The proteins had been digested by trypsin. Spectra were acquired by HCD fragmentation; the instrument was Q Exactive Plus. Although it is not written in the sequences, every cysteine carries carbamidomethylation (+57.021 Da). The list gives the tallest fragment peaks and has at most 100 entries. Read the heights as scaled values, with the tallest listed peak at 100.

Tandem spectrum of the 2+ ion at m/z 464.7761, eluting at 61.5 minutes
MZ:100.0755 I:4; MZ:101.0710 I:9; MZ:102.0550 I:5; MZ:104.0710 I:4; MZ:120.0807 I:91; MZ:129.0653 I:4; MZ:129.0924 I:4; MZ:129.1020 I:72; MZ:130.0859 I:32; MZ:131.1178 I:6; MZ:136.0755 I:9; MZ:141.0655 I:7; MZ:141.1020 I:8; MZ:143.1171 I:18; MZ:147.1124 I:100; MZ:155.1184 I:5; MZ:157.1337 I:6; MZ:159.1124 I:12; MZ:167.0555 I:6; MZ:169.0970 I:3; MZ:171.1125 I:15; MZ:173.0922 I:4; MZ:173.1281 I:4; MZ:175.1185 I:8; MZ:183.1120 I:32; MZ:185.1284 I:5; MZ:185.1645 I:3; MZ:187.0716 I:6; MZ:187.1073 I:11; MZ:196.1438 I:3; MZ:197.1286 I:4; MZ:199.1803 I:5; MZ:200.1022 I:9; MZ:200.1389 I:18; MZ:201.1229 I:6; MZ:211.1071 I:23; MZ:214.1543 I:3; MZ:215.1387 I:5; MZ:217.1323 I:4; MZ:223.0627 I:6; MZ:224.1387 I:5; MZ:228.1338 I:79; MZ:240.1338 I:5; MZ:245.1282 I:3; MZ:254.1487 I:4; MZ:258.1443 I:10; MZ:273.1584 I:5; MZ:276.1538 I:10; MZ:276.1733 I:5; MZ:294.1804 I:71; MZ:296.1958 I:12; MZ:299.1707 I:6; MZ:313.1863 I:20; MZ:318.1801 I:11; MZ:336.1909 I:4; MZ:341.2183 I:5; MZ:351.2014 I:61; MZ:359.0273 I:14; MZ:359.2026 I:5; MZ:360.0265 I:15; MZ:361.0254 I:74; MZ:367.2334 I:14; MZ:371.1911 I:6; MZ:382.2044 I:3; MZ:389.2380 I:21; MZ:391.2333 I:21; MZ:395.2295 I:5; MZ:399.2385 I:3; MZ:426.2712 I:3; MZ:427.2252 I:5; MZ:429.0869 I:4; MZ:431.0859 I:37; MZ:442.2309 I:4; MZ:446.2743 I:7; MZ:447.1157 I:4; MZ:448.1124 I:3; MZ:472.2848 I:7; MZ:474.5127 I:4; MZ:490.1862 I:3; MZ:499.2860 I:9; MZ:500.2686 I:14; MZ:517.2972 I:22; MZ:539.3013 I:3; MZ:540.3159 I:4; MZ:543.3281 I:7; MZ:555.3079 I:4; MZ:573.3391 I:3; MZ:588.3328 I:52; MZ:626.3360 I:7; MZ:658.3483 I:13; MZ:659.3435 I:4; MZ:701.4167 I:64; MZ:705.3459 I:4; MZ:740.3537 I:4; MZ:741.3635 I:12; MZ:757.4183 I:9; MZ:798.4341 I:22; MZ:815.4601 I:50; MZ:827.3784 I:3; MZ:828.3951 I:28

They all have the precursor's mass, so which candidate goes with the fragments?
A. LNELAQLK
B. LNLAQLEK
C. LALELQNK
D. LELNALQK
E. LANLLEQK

Answer: B
Ion types: b and y; matched: 4 for A, 10 for B, 3 for C, 3 for D and 5 for E.

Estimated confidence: confident, 99%
Fragment assignments: y1 147.1124, b2 228.1338, y1-H2O 129.1020, y6 701.4167, y5 588.3328, y7 815.4601, y1-NH3 130.0859, b2-NH3 211.1071, y4 517.2972, y7-NH3 798.4341, y3 389.2380, internal LAQ 313.1863, a2 200.1389, y4-NH3 500.2686, y2-H2O 258.1443, y2 276.1538, y4-H2O 499.2860, immonium Q 101.0710, internal NLA 299.1707, internal QLE 371.1911, b4-NH3 395.2295, b3 341.2183, immonium E 102.0550, b5 540.3159, internal AQLE 442.2309, internal LAQL 426.2712